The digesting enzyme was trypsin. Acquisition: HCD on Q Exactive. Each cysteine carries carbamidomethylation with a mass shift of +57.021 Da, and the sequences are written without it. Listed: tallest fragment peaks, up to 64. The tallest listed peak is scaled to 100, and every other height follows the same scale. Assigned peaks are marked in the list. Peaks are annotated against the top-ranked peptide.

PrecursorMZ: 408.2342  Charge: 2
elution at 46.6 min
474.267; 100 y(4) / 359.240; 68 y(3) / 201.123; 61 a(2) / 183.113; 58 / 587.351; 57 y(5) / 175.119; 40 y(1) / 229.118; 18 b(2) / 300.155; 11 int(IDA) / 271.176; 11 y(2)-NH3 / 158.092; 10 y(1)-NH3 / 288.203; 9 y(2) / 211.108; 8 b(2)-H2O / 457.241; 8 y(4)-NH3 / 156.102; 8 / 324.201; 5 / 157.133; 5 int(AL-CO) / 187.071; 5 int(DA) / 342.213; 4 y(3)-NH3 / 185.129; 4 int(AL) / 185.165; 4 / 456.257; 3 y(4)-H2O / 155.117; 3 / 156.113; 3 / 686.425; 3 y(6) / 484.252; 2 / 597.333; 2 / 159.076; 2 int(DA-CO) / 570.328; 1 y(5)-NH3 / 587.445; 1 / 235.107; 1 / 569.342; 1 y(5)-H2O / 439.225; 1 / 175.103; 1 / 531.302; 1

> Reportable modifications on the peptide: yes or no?
Modifications to report: none.

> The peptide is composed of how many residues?
7 amino acid residues.

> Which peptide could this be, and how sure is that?
EVIDALR
Confidence: 99%

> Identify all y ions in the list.
y1, y2, y3, y4, y5 and y6.